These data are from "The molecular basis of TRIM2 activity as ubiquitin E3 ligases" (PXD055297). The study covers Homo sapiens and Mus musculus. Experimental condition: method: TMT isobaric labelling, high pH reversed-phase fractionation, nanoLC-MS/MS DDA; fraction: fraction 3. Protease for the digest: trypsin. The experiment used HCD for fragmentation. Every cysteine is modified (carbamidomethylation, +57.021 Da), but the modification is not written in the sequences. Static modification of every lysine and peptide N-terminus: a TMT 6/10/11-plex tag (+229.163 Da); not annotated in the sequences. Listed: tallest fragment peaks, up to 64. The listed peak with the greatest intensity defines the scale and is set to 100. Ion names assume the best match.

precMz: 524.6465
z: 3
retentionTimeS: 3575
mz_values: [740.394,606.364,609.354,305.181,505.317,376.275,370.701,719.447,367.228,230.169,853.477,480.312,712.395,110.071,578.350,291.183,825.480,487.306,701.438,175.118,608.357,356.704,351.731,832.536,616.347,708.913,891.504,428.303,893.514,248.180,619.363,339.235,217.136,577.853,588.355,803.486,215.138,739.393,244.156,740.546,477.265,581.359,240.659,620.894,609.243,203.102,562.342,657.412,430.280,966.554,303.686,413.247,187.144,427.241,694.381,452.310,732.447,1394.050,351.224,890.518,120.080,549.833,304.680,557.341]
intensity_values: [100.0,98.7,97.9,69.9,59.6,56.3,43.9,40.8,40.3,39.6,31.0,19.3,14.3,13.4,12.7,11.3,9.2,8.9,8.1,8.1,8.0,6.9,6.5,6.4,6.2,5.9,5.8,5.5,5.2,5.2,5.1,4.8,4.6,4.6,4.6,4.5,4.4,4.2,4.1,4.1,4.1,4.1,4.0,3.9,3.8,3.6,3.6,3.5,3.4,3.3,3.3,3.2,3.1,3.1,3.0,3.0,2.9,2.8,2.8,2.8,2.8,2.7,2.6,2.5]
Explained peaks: 110.071 -> imm(H); 187.144 -> int LT-CO; 215.138 -> int LT; 230.169 -> whole tag; 240.659 -> b2++; 244.156 -> y2-H2O++; 303.686 -> y3++; 305.181 -> b3++; 339.235 -> a1; 351.224 -> y4-H2O++; 367.228 -> b1; 370.701 -> b4++; 376.275 -> y1; 427.241 -> b5++; 480.312 -> b2; 487.306 -> y2-H2O; 505.317 -> y2; 581.359 -> a3; 588.355 -> y3-H2O; 606.364 -> y3; 609.354 -> b3; 701.438 -> y4-H2O; 712.395 -> a4; 719.447 -> y4; 740.394 -> b4; 825.480 -> a5; 832.536 -> y5; 853.477 -> b5; 966.554 -> b6
Potential peptides: {"HIEMILTEK": 0.99}
Mods: only the fixed ones
Calculated mass: 1570.9158 Da
Mass error: +1.2 ppm
Matched intensity: 83%
Bond coverage: 8 of 8
Termini: one end was not made by the enzyme